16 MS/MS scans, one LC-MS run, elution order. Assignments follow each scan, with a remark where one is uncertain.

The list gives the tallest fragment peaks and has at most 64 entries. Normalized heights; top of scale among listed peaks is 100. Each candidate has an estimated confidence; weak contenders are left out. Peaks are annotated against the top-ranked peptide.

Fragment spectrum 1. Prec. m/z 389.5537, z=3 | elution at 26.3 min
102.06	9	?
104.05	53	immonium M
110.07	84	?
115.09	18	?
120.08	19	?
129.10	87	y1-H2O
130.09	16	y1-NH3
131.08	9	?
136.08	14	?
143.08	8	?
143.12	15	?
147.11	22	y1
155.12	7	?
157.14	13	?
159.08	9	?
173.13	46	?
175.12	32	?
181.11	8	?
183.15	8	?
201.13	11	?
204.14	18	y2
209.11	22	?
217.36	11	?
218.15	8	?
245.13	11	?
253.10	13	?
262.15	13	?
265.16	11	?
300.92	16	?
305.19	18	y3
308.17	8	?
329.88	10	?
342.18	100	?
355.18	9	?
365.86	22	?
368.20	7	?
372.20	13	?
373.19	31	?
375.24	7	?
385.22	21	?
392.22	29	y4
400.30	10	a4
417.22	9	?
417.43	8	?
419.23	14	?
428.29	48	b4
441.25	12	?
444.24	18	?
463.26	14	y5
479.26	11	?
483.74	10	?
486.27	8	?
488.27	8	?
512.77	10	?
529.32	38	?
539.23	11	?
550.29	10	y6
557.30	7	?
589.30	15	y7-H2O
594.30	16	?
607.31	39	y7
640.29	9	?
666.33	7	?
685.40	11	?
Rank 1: KVTVMGSASTGK at M+1
Conf.: 0.99
Monoisotopic mass: 1164.6173 Da
Backbone bonds with an ion: 8 of 11
Order not shown by the fragments: K1-V4

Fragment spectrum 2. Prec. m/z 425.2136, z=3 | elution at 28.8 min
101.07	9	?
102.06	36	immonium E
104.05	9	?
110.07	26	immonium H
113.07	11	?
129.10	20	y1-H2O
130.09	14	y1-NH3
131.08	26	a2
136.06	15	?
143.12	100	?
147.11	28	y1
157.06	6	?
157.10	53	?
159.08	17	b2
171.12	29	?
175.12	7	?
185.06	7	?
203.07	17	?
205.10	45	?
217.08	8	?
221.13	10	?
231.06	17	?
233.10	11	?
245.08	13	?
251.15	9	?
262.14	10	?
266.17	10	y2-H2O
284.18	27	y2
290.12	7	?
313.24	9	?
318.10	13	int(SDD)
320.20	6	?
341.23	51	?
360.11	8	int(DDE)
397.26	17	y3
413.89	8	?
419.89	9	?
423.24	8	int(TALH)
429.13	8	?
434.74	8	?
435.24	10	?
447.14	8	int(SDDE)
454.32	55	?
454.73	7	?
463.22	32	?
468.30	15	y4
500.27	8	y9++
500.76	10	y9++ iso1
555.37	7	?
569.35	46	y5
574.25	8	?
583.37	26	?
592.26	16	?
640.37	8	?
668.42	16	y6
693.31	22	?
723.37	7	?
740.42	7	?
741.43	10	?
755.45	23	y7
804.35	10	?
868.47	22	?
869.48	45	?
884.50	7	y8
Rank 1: ASDDESVTALHK at M+1
Conf.: 0.99
Monoisotopic mass: 1271.5994 Da
Backbone bonds with an ion: 10 of 11
Order not shown by the fragments: A1-S2

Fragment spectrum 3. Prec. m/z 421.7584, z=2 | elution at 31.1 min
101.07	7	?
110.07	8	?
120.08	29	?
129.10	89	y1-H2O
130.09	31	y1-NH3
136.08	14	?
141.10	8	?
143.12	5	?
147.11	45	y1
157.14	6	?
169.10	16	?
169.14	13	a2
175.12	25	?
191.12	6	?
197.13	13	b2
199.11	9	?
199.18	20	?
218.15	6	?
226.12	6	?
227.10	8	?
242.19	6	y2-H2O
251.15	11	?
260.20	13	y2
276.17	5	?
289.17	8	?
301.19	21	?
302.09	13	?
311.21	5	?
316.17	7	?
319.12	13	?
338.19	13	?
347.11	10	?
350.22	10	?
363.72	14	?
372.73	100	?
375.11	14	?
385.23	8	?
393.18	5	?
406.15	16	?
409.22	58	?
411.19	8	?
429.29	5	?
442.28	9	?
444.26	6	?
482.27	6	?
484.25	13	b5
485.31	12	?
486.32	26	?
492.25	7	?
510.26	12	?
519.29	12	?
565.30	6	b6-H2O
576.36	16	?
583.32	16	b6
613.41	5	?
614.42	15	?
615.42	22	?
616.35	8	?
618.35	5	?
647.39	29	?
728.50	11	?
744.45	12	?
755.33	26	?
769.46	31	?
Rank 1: T[Dehydrated]IADTVLK
Conf.: 0.35

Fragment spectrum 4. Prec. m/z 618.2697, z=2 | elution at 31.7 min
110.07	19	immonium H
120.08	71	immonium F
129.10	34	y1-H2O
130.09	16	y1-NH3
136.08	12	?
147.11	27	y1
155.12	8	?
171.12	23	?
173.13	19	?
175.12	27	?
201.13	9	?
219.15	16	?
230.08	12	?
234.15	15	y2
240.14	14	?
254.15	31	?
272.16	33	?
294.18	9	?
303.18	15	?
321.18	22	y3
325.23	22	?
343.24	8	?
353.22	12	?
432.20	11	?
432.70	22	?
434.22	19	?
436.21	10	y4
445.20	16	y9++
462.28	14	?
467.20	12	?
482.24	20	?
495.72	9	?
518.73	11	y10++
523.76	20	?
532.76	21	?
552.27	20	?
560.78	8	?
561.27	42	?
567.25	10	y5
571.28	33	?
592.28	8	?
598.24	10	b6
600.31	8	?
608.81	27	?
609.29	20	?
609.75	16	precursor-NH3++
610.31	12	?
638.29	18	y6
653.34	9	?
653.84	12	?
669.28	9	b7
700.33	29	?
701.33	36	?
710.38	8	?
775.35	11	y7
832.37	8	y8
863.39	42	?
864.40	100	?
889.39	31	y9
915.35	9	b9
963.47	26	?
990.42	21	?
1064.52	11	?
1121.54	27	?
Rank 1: [Formyl]-NGFGGHAMDSSK
Conf.: 0.85
Monoisotopic mass: 1234.5037 Da
Backbone bonds with an ion: 10 of 11
Order not shown by the fragments: N1-G2

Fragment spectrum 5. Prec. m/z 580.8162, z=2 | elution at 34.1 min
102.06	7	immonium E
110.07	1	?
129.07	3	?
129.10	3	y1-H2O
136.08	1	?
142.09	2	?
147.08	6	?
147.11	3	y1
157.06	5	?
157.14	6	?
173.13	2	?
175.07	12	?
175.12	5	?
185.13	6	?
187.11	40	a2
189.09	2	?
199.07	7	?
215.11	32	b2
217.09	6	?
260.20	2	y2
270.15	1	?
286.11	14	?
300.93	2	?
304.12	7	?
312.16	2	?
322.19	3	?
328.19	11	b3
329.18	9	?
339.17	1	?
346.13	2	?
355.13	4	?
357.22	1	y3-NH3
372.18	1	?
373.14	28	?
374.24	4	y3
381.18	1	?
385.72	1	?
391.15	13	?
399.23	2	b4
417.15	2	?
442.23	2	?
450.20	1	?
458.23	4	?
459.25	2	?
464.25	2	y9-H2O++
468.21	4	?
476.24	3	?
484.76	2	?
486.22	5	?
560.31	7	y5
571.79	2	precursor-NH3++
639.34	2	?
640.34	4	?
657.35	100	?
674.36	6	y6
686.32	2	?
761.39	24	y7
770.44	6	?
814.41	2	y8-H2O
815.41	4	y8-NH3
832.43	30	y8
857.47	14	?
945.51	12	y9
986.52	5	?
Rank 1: DVIASNGENLK at M+1
Conf.: 0.90
Monoisotopic mass: 1158.5881 Da
Backbone bonds with an ion: 8 of 10
Order not shown by the fragments: D1-V2, G7-E8

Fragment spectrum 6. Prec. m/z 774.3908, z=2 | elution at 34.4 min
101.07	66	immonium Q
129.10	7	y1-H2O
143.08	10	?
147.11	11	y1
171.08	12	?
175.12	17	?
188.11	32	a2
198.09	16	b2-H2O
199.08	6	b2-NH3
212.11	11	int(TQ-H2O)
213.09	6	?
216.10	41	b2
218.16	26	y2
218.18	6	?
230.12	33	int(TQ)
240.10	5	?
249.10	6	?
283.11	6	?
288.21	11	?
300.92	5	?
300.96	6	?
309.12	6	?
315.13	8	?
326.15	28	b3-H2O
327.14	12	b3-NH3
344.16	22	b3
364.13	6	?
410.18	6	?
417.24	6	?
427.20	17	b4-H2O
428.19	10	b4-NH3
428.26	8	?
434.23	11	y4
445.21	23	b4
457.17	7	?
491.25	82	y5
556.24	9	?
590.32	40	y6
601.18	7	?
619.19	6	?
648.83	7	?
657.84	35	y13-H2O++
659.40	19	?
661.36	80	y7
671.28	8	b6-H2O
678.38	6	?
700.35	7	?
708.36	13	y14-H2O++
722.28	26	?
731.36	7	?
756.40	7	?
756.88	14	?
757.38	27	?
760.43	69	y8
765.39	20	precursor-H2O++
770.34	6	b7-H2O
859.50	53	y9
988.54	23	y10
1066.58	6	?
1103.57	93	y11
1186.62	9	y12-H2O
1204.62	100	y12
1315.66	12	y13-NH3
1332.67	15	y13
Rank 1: NTQTN[Deamidated]EVVAVGSEAK
Conf.: 0.99
Monoisotopic mass: 1546.7475 Da
Backbone bonds with an ion: 12 of 14
Order not shown by the fragments: N1-T2, S12-E13

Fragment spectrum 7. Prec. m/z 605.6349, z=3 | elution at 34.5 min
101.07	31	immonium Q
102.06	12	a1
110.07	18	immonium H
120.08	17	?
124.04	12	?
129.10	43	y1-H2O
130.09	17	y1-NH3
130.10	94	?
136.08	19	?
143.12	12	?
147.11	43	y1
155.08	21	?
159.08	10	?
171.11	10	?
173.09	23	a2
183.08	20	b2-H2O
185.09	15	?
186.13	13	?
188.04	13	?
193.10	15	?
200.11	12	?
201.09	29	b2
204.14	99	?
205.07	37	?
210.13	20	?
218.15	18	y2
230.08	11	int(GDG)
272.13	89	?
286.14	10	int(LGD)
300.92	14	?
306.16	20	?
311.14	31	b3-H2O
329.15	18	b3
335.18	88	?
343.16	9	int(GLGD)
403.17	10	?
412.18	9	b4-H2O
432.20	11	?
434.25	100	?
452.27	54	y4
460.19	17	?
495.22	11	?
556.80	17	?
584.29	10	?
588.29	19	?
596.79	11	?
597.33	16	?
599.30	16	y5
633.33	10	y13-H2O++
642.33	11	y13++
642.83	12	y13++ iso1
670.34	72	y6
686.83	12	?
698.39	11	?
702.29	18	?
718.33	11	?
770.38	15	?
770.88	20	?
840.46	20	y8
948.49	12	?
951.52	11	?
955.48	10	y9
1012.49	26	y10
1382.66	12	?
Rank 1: EAQTTTGLGDGIAM[Oxidation]PHAK at M+1
Conf.: 0.99
Monoisotopic mass: 1812.8676 Da
Backbone bonds with an ion: 11 of 17
Order not shown by the fragments: E1-A2, T6-L8, G11-I12, P15-H16

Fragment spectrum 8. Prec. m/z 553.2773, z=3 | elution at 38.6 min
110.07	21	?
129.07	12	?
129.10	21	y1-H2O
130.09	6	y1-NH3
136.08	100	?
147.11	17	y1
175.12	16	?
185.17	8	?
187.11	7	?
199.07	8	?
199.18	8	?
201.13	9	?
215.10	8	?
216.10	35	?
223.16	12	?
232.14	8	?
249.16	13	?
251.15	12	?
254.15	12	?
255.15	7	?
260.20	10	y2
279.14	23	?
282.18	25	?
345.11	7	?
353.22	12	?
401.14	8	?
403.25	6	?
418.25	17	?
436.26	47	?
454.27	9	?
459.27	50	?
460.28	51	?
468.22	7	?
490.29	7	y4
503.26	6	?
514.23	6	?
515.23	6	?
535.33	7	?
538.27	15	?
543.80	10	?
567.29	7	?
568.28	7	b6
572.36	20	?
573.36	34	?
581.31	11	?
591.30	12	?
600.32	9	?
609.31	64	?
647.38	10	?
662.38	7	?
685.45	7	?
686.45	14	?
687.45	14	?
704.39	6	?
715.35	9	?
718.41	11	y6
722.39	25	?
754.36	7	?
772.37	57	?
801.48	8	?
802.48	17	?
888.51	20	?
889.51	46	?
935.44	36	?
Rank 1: AKED[Dehydrated]AAADDADLTELK
Conf.: 0.20
Also possible: AKE[Dehydrated]DAAADDADLTELK (0.10); AKEDAAAD[Dehydrated]DADLTELK (0.05)
Localization is not certain.

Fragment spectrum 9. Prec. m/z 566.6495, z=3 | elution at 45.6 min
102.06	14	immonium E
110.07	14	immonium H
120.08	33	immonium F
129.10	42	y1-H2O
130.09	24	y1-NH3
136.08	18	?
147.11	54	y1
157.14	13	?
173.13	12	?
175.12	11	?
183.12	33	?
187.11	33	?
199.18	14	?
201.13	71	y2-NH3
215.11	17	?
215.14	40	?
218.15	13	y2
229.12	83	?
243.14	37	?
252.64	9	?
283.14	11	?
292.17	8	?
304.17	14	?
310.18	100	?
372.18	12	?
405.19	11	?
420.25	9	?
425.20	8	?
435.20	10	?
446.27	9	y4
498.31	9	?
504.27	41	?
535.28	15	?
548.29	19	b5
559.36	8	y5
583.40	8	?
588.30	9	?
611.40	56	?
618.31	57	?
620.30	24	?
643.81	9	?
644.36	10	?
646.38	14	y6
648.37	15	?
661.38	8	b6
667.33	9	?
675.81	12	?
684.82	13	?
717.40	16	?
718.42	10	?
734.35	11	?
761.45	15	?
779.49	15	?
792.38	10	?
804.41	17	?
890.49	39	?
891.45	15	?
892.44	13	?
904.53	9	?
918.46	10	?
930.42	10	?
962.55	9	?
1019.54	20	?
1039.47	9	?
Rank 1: IPEHAIFNESIEVAK at M+1
Conf.: 0.90
Monoisotopic mass: 1695.8832 Da
Backbone bonds with an ion: 7 of 14
Order not shown by the fragments: I1-A5, F7-E9, E12-V13

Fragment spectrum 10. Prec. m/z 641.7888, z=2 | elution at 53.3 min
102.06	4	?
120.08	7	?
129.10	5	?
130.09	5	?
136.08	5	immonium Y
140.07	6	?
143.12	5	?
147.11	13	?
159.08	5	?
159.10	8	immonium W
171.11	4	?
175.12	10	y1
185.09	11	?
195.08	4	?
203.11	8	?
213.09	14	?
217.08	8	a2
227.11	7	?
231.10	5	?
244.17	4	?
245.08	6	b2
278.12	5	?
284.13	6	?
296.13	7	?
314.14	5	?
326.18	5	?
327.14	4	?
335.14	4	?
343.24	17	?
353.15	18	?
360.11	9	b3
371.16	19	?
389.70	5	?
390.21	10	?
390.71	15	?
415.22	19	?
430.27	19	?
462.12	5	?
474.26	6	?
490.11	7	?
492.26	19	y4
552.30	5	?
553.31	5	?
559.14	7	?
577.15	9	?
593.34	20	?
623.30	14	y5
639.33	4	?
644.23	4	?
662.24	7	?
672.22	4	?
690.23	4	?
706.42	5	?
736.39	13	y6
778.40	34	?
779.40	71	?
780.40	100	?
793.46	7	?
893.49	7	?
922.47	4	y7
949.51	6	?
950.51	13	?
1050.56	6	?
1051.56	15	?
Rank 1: DEDWLMPGYR at M+1
Conf.: 0.90
Monoisotopic mass: 1280.5496 Da
Backbone bonds with an ion: 6 of 9
Order not shown by the fragments: D1-E2, P7-Y9

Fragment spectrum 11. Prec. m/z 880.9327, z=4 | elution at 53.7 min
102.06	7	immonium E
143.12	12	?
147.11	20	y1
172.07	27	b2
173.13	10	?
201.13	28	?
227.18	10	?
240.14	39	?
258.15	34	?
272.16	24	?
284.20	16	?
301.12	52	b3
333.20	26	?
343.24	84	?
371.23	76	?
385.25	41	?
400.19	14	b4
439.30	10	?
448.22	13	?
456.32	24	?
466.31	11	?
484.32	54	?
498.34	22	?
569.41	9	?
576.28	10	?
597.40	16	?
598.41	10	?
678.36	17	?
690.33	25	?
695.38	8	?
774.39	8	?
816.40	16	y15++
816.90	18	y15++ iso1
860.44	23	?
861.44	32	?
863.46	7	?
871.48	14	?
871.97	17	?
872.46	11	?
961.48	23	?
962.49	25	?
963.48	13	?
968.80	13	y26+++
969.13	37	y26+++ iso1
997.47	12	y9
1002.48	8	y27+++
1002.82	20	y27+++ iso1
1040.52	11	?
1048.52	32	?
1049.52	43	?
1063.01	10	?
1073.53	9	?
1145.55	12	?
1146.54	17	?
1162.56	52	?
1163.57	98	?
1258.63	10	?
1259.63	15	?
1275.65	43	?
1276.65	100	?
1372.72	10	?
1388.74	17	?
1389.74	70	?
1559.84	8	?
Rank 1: NGEVLTPFTGHIQFTEDPDITAHSGFDNTQTK at M+3
Conf.: 0.90
Monoisotopic mass: 3516.6434 Da
Backbone bonds with an ion: 8 of 31
Order not shown by the fragments: N1-G2, P7-D17, P18-H23, S24-T31

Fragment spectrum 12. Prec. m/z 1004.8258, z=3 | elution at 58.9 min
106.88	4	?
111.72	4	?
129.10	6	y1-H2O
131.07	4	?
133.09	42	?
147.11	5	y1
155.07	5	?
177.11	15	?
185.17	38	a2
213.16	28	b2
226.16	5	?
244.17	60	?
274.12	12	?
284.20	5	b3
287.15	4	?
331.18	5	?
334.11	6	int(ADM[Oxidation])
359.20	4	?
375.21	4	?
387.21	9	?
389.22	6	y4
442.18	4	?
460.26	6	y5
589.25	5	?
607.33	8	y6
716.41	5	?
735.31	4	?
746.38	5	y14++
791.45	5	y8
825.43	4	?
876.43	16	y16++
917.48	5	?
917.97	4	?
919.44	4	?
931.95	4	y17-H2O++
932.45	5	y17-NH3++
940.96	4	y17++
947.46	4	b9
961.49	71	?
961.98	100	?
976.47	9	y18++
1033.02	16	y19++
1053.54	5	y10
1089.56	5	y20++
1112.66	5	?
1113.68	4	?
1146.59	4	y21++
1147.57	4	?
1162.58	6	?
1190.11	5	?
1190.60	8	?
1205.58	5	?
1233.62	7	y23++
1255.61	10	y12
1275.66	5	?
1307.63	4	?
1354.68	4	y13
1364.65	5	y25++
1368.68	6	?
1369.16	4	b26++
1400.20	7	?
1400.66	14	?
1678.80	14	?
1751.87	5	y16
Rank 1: LVADM[Oxidation]SSNILAEPYHVSDFDAIFAGGQK at M+1
Conf.: 0.65
Also possible: LVADM[Oxidation]SSN[Deamidated]ILAEPYHVSDFDAIFAGGQK (0.25)
Either deamidation, or the instrument picked a heavier isotope.

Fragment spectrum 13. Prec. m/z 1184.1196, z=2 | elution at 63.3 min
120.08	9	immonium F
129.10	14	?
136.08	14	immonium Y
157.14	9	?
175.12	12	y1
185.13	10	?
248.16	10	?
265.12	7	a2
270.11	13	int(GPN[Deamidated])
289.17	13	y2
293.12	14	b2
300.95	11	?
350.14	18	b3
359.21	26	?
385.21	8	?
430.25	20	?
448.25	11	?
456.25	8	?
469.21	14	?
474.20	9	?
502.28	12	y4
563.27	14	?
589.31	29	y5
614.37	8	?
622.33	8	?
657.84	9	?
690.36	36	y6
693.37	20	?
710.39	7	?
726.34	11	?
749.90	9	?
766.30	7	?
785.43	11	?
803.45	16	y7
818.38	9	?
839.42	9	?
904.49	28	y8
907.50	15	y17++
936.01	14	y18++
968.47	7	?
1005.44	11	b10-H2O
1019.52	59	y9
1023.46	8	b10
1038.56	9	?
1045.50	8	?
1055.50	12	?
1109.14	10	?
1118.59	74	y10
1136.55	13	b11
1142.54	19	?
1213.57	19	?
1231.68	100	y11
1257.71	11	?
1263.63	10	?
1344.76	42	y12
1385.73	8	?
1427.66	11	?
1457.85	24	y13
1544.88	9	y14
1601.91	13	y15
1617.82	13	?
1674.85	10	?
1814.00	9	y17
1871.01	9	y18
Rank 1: YEGFGPN[Deamidated]GSLIIVDTLTSNVNR
Conf.: 0.90
Monoisotopic mass: 2366.1754 Da
Backbone bonds with an ion: 18 of 21
Order not shown by the fragments: Y1-E2, P6-N7, N19-V20

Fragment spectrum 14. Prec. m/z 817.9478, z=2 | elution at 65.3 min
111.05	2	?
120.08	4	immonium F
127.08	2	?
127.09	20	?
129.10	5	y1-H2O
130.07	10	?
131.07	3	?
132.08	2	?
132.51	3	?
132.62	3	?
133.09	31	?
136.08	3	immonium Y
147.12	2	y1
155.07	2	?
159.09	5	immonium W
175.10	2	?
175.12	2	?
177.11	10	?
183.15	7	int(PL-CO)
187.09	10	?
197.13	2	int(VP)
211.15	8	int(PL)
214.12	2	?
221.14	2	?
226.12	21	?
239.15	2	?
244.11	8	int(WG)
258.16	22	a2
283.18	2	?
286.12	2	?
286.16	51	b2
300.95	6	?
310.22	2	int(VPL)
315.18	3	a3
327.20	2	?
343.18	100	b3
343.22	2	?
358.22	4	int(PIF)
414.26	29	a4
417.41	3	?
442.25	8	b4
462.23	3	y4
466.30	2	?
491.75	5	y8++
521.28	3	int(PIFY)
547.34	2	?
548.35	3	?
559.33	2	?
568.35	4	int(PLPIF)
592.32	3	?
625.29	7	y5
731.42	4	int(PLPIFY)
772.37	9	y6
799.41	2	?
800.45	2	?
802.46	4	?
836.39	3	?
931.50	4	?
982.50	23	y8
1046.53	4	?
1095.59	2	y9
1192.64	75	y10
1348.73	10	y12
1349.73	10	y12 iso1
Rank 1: VWGVPLPIFYAEDK at M+1
Conf.: 0.99
Monoisotopic mass: 1632.8552 Da
Backbone bonds with an ion: 9 of 13
Order not shown by the fragments: V1-W2, P7-I8, A11-D13

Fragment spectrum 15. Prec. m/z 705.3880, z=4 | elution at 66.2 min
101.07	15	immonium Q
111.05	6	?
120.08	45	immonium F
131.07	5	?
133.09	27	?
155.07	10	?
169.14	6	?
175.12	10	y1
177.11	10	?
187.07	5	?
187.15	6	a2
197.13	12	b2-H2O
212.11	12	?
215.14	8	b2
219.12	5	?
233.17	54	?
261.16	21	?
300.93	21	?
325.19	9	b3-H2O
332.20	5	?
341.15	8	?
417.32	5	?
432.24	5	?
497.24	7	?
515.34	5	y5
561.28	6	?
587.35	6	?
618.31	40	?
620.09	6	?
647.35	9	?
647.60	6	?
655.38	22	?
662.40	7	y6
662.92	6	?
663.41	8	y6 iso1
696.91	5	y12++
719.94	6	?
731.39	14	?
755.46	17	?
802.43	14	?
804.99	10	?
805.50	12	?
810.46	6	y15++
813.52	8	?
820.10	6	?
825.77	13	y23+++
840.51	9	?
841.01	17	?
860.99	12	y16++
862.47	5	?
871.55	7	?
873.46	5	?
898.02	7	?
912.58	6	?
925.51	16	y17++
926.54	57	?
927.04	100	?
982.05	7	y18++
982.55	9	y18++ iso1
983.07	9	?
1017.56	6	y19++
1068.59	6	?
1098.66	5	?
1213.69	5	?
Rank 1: LTQPNETAIETGGLHTLEHLFAGLVR at M+1
Conf.: 0.85
Monoisotopic mass: 2816.4821 Da
Backbone bonds with an ion: 11 of 25
Order not shown by the fragments: L1-T2, P4-T7, G12-L14, H15-L20, A22-V25

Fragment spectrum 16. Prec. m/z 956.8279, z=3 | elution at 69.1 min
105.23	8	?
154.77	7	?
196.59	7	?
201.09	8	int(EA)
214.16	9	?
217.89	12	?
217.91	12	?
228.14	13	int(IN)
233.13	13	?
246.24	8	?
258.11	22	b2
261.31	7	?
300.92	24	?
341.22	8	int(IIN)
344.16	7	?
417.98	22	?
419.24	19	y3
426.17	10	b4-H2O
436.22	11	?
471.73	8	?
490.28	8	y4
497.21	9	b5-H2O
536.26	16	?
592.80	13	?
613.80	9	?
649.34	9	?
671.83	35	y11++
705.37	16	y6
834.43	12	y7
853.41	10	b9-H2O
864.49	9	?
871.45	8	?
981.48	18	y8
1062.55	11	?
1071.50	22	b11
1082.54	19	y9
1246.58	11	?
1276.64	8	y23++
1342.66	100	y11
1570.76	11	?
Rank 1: EQGEALTAAAEIINIPYTFESQAPFR at M+2
Conf.: 0.65
Also possible: EQGEALTAAAEIIN[Deamidated]IPYTFESQAPFR at M+1 (0.25)
Either deamidation, or the instrument picked a heavier isotope.

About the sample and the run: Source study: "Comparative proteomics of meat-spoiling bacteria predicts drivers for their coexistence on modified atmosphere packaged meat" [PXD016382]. Recorded for this sample: material: bacterial cells; medium: meat simulation medium; time: exponential growth phase. The proteins were cleaved with trypsin. The fragmentation method was HCD, and the measurements were made on Q Exactive HF-X.